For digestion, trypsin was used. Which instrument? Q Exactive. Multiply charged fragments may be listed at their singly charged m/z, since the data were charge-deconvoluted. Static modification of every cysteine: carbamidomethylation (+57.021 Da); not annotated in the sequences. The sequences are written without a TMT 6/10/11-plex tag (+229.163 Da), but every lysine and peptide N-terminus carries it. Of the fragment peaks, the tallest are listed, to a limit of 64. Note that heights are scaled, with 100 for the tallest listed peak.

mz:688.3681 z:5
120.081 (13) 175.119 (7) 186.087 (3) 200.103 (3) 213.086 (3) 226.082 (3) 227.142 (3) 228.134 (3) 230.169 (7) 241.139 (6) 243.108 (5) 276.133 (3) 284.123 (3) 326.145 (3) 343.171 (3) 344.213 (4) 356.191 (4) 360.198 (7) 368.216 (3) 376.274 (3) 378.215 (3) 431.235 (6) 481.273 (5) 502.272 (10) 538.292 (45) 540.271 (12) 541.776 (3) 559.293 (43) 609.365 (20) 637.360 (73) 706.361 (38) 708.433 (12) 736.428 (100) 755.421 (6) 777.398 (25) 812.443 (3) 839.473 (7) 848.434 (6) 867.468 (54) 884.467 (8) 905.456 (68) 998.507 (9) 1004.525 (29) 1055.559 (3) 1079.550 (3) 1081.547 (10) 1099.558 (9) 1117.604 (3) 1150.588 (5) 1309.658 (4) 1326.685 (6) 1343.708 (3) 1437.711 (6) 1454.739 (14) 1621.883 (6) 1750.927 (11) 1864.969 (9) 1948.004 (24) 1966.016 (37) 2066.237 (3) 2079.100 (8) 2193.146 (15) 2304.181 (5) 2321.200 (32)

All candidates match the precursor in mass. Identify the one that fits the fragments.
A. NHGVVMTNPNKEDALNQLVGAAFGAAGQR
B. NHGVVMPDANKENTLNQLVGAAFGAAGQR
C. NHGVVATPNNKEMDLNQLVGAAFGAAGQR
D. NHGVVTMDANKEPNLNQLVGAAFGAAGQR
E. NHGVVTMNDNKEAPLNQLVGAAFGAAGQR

Answer: B, NHGVVMPDANKENTLNQLVGAAFGAAGQR. How many b and y ions does each candidate match? 23 for A, 27 for B, 21 for C, 21 for D and 22 for E.

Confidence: confident, 99%
Identified fragments:
175.119 y1 +R
360.198 y3 +GQ
431.235 y4 +A
502.272 y5 +A
559.293 y6 +G
706.361 y7 +F
777.398 y8 +A
848.434 y9 +A
905.456 y10 +G
1004.525 y11 +V
1117.604 y12 +L
344.213 b1 +N
481.273 b2 +H
241.139 b2(2+)
538.292 b3 +G
637.360 b4 +V
736.428 b5 +V
867.468 b6 +M
1079.550 b8 +PD
1150.588 b9 +A
1621.883 b11 +NK
1750.927 b12 +E
1864.969 b13 +N
1966.016 b14 +T
2079.100 b15 +L
2193.146 b16 +N
2321.200 b17 +Q
343.171 y3-NH3
1948.004 b14-H2O
2304.181 b17-NH3
609.365 a4
708.433 a5
839.473 a6
186.087 int. AN
200.103 int. GAA
213.086 int. PD
228.134 int. LN
243.108 int. NQ
276.133 int. AFG
284.123 int. PDA
356.191 int. LNQ
755.421 int. PDANK
884.467 int. PDANKE
120.081 imm F
230.169 tag ion